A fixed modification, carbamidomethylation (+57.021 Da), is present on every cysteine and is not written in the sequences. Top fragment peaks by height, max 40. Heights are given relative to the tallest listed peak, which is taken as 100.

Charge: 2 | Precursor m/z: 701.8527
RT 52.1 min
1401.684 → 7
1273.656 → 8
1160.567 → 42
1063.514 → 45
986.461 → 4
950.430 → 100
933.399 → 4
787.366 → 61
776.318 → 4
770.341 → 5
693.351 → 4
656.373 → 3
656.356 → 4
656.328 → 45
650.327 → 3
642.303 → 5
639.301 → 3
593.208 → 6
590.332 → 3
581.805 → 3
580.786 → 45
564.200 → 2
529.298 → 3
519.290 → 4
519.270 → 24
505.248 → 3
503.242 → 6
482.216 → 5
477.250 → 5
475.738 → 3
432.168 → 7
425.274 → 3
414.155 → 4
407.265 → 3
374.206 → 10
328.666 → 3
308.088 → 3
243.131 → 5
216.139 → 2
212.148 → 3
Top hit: ELPIYMHCLAR, probability 0.99
Mods: only the fixed ones
Elemental formula: C62H99N17O16S2
Mass error: +0.8 ppm
Share of listed intensity explained: 84%
Bond coverage: 7 of 10
Measured neutral mass: 1401.691 Da
Peak identities: b2 (243.131), y5^2+ (328.666), internal-PIY (374.206), internal-YMH (432.168), internal-HCLA (482.216), internal-PIYM (505.248), y4 (519.270), y9^2+ (580.786), y5-NH3 (639.301), internal-PIYMH (642.303), y5 (656.328), y6-NH3 (770.341), y6 (787.366), y7-NH3 (933.399), y7 (950.430), y8 (1063.514), y9 (1160.567), y10 (1273.656)

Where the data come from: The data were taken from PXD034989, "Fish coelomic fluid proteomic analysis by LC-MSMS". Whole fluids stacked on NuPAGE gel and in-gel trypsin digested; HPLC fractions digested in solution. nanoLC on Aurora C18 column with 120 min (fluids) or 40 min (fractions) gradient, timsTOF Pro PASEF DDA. Protein cleavage by trypsin. MS instrument: timsTOF Pro.